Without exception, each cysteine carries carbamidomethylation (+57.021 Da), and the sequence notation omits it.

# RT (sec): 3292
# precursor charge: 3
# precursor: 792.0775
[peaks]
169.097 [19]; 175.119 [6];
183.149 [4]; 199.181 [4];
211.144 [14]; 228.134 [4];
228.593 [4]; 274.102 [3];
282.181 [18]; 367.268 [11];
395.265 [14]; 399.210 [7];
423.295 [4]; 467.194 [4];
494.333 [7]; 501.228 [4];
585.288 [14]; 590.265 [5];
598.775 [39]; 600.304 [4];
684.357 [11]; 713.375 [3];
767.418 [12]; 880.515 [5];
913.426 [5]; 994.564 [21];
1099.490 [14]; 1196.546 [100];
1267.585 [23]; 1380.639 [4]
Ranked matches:
1. APLIVTGDLNIAPGENDVWSHR (confidence 0.99)
Modifications: none | Formula: C105H164N30O33 | Theoretical neutral mass: 2373.2077 Da | Bonds covered: 14 of 21 | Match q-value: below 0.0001 | Neutral mass: 2373.211 Da | Stretches of unproven order: A1-P2, T6-L9, G14-E15, N16-D17, S20-H21
Interpreted peaks:
y1 175.119
y3 399.210
y4 585.288
y5 684.357
y7 913.426
y9 1099.490
y10 1196.546
y10^2+ 598.775
y11 1267.585
b2 169.097
b3 282.181
b4 395.265
b5 494.333
b9 880.515
b10 994.564
y10-17^2+ 590.265
a4 367.268
int(PL-28) 183.149
int(PL) 211.144
int(LN) 228.134
int(TGD) 274.102
int(PLIV) 423.295

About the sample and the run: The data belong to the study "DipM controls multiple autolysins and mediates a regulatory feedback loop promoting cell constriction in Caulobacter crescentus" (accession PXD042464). The material is from Caulobacter vibrioides. The sample: strain: NA1000 derivative; material: cells; extract: anti-FLAG co-immunoprecipitation after formaldehyde crosslinking. Enzymatic digestion was performed using trypsin. Spectra from Q Exactive Plus, fragmentation method HCD.